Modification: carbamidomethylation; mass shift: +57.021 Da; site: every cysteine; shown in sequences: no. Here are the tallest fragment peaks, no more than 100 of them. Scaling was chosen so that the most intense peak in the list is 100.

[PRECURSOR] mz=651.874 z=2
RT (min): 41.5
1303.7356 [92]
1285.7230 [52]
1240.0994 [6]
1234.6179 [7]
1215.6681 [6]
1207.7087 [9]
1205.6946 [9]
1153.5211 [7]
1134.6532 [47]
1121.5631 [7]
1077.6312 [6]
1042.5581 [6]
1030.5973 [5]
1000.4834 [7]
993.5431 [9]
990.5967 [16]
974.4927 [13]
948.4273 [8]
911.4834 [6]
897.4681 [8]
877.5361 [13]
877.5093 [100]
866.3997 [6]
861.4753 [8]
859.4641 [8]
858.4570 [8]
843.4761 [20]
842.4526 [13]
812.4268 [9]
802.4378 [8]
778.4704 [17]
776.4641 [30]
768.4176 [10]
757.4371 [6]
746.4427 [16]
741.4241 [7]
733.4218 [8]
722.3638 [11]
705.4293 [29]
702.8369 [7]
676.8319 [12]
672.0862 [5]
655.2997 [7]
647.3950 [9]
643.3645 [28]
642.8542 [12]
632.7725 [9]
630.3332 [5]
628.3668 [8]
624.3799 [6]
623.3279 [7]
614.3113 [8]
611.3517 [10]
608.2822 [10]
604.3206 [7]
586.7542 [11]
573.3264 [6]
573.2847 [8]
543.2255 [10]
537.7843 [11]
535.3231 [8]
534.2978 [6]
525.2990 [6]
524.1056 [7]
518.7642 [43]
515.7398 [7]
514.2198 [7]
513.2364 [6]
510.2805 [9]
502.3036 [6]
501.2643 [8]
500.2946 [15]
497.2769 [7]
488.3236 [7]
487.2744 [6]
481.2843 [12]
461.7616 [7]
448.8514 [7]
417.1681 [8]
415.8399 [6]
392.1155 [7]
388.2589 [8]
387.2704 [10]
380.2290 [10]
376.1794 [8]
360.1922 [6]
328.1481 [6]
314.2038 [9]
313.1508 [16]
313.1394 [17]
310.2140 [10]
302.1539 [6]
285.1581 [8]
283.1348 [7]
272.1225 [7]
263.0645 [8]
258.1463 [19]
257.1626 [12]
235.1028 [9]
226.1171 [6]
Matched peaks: y3 +LQK 388.2589 | y4 +F 535.3231 | y6 +GL 705.4293 | y7 +A 776.4641 | y8 +T 877.5093 | y9 +I 990.5967 | y10 +S 1077.6312 | y11 +G 1134.6532 | y12 +A 1205.6946 | b3 +PAG 226.1171 | b4 +S 313.1508 | b9 768.4176 | y2-H2O 257.1626 | y2-NH3 258.1463 | y7-NH3 2+ 380.2290 | a4 285.1581 | prec-NH3 2+ 643.3645 | LFLQ internal 502.3036
Proposed sequence: PAGSITAGLFLQK [firm]
Modifications: none
Monoisotopic mass: 1301.7343 Da
Share of listed intensity explained: 30%
Bonds covered: 9 of 12
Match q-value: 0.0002
Protein: Probable cytosol aminopeptidase (pepA, Q9A7M9)
Position in protein: 433-445

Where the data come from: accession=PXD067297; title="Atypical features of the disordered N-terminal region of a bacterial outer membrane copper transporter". Origin (species): Caulobacter vibrioides NA1000. Recorded for this sample: strain: NA1000; medium: PYE. The digesting enzyme was trypsin. Acquisition was done on timsTOF Pro.